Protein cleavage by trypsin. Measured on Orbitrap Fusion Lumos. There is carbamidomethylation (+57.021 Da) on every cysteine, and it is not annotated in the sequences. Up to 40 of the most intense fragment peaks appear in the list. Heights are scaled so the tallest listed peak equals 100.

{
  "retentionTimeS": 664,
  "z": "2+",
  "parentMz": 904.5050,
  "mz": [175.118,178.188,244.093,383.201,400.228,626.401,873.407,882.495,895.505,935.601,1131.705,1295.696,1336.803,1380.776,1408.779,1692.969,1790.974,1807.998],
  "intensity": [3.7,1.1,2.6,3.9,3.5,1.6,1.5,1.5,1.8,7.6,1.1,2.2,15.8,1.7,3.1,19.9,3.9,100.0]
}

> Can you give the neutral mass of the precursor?
The neutral mass is 1806.995 Da, from (m/z − 1.00728) × 2.

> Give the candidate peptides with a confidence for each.
DQLDSTGRPLVILPQR (prob. 99%)

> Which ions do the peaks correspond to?
175.12 y1, 244.09 b2, 383.20 y3-NH3, 400.23 y3, 626.40 y5, 873.41 b8, 895.51 prec-H2O²⁺, 935.60 y8, 1131.71 y10-NH3, 1295.70 b12, 1336.80 y12, 1380.78 a13, 1408.78 b13, 1692.97 y15, 1808.00 prec

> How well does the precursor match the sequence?
Compared with the calculated m/z (904.5049), the error amounts to +0.1 ppm.

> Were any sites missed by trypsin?
It has none.

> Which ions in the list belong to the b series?
b2, b8, b12 and b13.